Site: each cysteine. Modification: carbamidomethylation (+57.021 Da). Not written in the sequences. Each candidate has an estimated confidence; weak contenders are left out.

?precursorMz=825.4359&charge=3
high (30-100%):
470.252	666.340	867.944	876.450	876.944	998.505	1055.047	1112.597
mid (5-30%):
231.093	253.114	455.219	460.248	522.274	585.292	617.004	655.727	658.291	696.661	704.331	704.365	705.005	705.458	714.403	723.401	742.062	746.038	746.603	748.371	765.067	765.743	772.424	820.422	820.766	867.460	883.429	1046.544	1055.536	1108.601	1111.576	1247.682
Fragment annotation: 253.114 y2 +AY, 723.401 y6, 522.274 b10++, 876.450 b18++, 998.505 b20++ +PF, 1055.047 b21++ +L, 1111.576 b22++ +L, 867.460 b18-H2O++, 867.944 b18-NH3++, 1046.544 b21-NH3++, 876.944 b18++ 13C
Likeliest peptide: NNHGHIVTVASAAGHVSVPFLLAY (prob. 60%)
Observed mass: 2473.286 Da

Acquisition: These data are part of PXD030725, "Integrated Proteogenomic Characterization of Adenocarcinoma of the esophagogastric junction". Sampled organism(s): Homo sapiens. Proteins were digested with trypsin. Acquired on autoflex.